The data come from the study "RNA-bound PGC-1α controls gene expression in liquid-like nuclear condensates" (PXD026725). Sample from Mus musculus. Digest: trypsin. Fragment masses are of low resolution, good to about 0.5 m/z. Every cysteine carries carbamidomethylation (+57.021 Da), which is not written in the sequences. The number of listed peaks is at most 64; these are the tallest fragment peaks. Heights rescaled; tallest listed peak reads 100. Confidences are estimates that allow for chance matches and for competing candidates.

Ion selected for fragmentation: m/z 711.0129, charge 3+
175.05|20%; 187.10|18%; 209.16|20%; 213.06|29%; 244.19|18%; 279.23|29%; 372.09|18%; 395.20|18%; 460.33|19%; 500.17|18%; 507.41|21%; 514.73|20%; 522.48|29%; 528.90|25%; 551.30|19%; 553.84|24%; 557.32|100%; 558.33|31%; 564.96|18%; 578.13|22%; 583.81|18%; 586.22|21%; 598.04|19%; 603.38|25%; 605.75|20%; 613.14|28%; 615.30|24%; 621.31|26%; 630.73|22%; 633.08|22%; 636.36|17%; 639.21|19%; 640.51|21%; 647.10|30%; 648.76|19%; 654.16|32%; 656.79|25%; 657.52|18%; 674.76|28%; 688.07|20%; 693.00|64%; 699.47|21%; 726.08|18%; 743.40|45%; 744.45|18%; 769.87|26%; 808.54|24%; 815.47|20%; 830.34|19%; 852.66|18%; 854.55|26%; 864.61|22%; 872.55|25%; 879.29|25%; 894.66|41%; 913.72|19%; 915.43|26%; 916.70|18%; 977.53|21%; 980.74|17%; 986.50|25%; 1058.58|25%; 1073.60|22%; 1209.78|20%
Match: VERGGSISEASGEESVPLGDR
Estimated confidence: 99%
Also possible: none in contention
Calculated mass: 2130.0189 Da
Precursor mass error: -1.0 ppm
Share of listed intensity explained: 29%
Cleavages seen: 10 of 20
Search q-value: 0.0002
Protein's organism: Mus musculus
Observed mass: 2130.017 Da
Labelled peaks:
y1	175.05
y5^2	279.23
y4	460.33
y5	557.32
y5 iso1	558.33
b6	586.22
b13-18^2	621.31
b7	699.47
y7	743.40
y7 iso1	744.45
y8	872.55
b9	915.43
b10	986.50
y10	1058.58
b11	1073.60